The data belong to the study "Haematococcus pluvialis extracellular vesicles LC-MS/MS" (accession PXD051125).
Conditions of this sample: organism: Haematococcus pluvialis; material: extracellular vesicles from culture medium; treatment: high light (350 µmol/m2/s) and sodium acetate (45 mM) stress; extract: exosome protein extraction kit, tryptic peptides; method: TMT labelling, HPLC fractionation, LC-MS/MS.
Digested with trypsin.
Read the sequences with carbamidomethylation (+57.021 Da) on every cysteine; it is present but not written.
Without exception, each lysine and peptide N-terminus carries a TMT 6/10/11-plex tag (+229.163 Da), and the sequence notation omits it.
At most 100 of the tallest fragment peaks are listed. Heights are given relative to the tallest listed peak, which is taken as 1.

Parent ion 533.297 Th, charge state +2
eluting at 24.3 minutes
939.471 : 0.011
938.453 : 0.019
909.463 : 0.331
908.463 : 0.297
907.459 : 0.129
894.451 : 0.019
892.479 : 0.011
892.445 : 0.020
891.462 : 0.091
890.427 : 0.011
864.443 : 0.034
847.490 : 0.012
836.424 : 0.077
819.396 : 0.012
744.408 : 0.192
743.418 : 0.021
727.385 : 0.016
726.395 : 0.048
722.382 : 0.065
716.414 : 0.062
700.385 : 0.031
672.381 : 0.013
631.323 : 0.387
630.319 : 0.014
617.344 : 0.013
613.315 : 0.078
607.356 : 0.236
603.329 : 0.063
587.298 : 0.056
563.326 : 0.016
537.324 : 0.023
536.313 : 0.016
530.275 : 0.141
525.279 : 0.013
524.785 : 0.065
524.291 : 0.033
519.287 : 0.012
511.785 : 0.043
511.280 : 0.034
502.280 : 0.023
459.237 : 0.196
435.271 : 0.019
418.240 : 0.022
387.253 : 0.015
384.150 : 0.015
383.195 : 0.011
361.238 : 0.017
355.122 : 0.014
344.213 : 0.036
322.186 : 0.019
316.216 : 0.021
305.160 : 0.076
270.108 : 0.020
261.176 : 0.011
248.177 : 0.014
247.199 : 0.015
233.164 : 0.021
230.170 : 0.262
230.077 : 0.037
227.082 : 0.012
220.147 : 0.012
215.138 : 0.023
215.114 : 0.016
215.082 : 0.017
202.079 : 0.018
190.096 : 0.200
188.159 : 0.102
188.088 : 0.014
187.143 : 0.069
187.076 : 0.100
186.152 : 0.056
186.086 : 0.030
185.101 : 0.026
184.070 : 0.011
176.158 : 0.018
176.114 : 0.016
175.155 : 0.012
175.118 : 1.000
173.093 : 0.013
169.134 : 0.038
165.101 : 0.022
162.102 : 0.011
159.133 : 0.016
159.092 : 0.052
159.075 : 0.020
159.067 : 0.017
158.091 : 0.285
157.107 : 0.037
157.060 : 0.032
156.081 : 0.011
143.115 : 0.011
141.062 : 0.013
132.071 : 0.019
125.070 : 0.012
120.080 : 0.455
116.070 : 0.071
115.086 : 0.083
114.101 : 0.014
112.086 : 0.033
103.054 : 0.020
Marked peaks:
- immonium R-NH3, 112.086
- immonium F, 120.080
- y1-H2O, 157.107
- y1-NH3, 158.091
- y1-NH3 M+1, 159.092
- int(AT), 173.093
- y1, 175.118
- int(TI-CO), 187.143
- int(TI), 215.138
- tag ion, 230.170
- y2-NH3, 305.160
- a1, 316.216
- y2, 322.186
- b1, 344.213
- y3-NH3, 418.240
- y3, 435.271
- b2, 459.237
- a3, 502.280
- y4-NH3, 519.287
- prec-H2O++, 524.291
- prec-NH3++, 524.785
- b3, 530.275
- y4, 536.313
- a4, 603.329
- y5, 607.356
- b4-H2O, 613.315
- b4, 631.323
- a5, 716.414
- y6, 722.382
- b5-H2O, 726.395
- b5-NH3, 727.385
- b5, 744.408
- b6, 891.462
Rank 1: NDATIFR - confident
Mods: only the fixed ones | Calculated mass: 1064.5817 Da | Source protein: TRASH domain-containing protein (HaLaN_27261, A0A6A0A866) | Measured neutral mass: 1064.579 Da